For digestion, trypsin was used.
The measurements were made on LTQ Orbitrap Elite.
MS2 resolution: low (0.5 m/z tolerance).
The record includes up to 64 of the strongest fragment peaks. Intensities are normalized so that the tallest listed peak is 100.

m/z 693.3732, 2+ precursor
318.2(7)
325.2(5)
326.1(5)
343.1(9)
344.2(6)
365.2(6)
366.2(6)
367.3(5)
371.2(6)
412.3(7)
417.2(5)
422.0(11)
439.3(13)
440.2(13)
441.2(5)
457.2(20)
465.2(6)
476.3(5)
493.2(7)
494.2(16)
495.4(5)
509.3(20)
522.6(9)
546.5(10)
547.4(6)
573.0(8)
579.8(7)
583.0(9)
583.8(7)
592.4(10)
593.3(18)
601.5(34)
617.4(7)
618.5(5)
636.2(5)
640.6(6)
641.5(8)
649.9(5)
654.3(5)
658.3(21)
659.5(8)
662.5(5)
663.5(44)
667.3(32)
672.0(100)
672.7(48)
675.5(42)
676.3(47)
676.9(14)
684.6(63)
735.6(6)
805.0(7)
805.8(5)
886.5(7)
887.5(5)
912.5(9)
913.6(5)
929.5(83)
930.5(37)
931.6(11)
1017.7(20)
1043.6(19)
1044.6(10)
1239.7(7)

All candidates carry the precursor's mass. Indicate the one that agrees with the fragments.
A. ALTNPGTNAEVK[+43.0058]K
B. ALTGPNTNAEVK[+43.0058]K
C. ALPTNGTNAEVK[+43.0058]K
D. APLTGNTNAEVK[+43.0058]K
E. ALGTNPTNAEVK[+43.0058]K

Answer: E

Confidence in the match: good, 85%
Fragment matches: 318.2 (y2), 325.2 (b4-H2O), 343.1 (b4), 417.2 (y3), 439.3 (b5-H2O), 457.2 (b5), 522.6 (y9(2+)), 546.5 (y4), 573.0 (y10(2+)), 592.4 (y11-H2O(2+)), 601.5 (y11(2+)), 617.4 (y5), 658.3 (y12(2+)), 684.6 (precursor-H2O(2+)), 912.5 (y8-NH3), 913.6 (y8-NH3 13C), 929.5 (y8), 930.5 (y8 13C), 1043.6 (y9), 1044.6 (y9 13C), 1239.7 (b12)